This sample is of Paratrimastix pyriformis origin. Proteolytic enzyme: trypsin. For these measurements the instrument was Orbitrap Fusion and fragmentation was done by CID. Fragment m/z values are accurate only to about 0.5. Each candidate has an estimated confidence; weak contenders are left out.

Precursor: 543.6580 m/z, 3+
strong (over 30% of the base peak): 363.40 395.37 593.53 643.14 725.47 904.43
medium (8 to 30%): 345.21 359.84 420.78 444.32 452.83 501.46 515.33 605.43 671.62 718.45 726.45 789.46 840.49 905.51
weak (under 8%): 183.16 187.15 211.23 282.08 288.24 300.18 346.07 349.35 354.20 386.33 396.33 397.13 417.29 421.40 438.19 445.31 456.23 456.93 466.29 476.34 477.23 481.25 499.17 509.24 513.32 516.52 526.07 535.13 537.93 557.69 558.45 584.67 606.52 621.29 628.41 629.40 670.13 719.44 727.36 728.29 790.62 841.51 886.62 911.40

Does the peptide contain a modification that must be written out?
Yes, report a TMT 6/10/11-plex tag on the N-terminus.

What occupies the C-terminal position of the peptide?
R = arginine.

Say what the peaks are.
288.24 = y2 +LR, 345.21 = y3 +G, 444.32 = y4 +V, 515.33 = y5 +A, 628.41 = y6 +L, 725.47 = y7 +P, 363.40 = y7++, 840.49 = y8 +D, 420.78 = y8++, 456.23 = y9++ +A, 476.34 = b2 +(tmt)-FV, 605.43 = b3 +E, 718.45 = b4 +L, 359.84 = b4++, 789.46 = b5 +A, 395.37 = b5++, 904.43 = b6 +D, 452.83 = b6++, 501.46 = b7++ +P, 593.53 = b9++ +LA, 643.14 = b10++ +V, 671.62 = b11++ +G, 445.31 = y4 iso1, 516.52 = y5 iso1, 606.52 = b3 iso1, 629.40 = y6 iso1, 719.44 = b4 iso1, 726.45 = y7 iso1, 790.62 = b5 iso1, 841.51 = y8 iso1, 905.51 = b6 iso1

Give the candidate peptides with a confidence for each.
  (tmt)-FVELADPLAVGLR	99%